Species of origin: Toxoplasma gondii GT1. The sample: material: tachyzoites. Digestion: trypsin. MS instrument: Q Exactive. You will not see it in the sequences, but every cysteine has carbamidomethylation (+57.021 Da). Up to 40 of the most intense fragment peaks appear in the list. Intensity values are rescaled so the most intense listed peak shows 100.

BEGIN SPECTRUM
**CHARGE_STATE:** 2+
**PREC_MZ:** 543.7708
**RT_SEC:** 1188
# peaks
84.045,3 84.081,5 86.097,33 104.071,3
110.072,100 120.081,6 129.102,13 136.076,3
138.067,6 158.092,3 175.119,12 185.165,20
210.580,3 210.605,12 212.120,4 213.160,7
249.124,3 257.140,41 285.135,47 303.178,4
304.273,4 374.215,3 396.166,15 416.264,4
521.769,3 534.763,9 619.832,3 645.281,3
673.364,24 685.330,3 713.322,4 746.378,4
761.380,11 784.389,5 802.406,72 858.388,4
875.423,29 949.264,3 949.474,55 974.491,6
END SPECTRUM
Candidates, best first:
* HFEEGLAGAR 99%
Modifications: none | Chemical formula: C47H71N15O15 | Calculated monoisotopic mass: 1085.5254 Da | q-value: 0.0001 | Taxon: Toxoplasma gondii | Precursor neutral mass: 1085.527 Da | Order taken from the database: E4-L6, G8-A9
Matched peaks: E-H2O immonium 84.045, L/I immonium 86.097, H immonium 110.072, F immonium 120.081, y1-NH3 158.092, y1 175.119, a2 257.140, b2 285.135, y3 303.178, y4 374.215, b3-H2O 396.166, p-H2O^2 534.763, y7 673.364, a6 685.330, b6 713.322, y8-H2O 784.389, y8 802.406, y9 949.474
Likely interfering peptide: IVNSEEIQR, charge 2, m/z 544.29; its peaks: b2 213.160, y3 416.264, y6 761.380, y7 875.423, y8 974.491